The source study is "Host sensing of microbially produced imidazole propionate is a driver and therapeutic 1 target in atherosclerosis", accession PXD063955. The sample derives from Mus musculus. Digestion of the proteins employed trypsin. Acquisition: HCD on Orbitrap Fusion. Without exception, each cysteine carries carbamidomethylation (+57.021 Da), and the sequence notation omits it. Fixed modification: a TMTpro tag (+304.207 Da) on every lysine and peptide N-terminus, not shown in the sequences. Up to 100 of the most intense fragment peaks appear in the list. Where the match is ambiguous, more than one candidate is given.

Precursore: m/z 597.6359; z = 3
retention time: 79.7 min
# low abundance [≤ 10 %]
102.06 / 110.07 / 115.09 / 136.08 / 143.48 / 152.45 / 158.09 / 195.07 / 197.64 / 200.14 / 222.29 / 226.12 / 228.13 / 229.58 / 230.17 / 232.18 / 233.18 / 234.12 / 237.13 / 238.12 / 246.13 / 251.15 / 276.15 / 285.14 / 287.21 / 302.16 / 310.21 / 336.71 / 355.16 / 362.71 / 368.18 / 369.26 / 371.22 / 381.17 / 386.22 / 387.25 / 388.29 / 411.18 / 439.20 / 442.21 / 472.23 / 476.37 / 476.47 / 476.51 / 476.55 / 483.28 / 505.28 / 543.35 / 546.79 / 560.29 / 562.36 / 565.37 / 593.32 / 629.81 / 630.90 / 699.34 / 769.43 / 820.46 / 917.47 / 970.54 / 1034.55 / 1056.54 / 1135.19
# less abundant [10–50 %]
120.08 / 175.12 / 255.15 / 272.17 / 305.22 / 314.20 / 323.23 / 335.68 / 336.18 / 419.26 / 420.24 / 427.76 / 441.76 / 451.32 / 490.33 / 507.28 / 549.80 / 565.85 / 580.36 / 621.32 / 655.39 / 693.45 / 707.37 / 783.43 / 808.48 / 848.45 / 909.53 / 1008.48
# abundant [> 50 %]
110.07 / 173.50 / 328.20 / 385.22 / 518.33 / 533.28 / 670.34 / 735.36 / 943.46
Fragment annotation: y1 +R = 175.12; y2 +P = 272.17; y3 +N = 386.22; y4 +F = 533.28; y5 +H = 670.34; y5^2+ = 335.68; y6 +L = 783.43; y7 +C = 943.46; y7^2+ = 472.23; y8 +L = 1056.54; b1 +D = 420.24; b2 +S = 507.28; b3 +N = 621.32; b4 +N = 735.36; b5 +L = 848.45; b6 +C = 1008.48; b8^2+ +LH = 629.81; y1-NH3 = 158.09; y2-NH3 = 255.15; a3 = 593.32; a4 = 707.37; int(CLH) = 411.18; imm H = 110.07; imm F = 120.08; tag ion = 305.22
Best candidate: DSNNLCLHFNPR (0.99)
PTMs: only the fixed ones; Elemental formula: C70[13C]7H120N22[15N]2O23S; Calculated mass: 1789.8854 Da; Error: +0.2 ppm; Explained intensity: 41%; Cleavages seen: 11 of 11; Protein match: Galectin-1 (Lgals1, P16045); Residues: 38-49; Protein's organism: Mus musculus; Measured neutral mass: 1789.886 Da; Order not shown by the fragments: none